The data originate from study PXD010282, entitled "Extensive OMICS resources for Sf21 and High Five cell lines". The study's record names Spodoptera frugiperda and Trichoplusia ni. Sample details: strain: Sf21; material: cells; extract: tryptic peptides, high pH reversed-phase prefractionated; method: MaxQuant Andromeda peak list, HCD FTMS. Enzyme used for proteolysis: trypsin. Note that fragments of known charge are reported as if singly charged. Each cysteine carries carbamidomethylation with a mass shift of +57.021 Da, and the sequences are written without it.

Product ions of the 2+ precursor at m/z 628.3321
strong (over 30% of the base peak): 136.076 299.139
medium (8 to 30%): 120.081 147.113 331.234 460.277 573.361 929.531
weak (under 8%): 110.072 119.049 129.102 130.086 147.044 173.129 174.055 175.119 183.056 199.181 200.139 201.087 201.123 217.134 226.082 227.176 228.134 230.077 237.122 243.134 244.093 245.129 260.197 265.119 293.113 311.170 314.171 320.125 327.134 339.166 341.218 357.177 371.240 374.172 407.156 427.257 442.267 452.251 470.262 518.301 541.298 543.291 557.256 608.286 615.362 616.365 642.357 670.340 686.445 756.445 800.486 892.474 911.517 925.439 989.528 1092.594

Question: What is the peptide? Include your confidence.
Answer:
1. YYENIIEALK	almost certain, 99%

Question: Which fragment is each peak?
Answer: y1 147.11, y2 260.20, y3 331.23, y4 460.28, y5 573.36, y6 686.45, y7 800.49, y8 929.53, y9 1092.59, b2 327.13, b7 925.44, y1-H2O 129.10, y1-NH3 130.09, y4-H2O 442.27, y8-H2O 911.52, a2 299.14, internal II-CO 199.18, internal NI-CO 200.14, internal EA 201.09, internal EN-H2O 226.08, internal II 227.18, internal NI 228.13, internal IE 243.13, internal EN 244.09, internal YE-CO 265.12, internal YE 293.11, internal IEA 314.17, internal ENI-H2O 339.17, internal NII 341.22, internal ENI 357.18, internal YEN 407.16, internal IIEA 427.26, internal ENII 470.26, Y immonium 136.08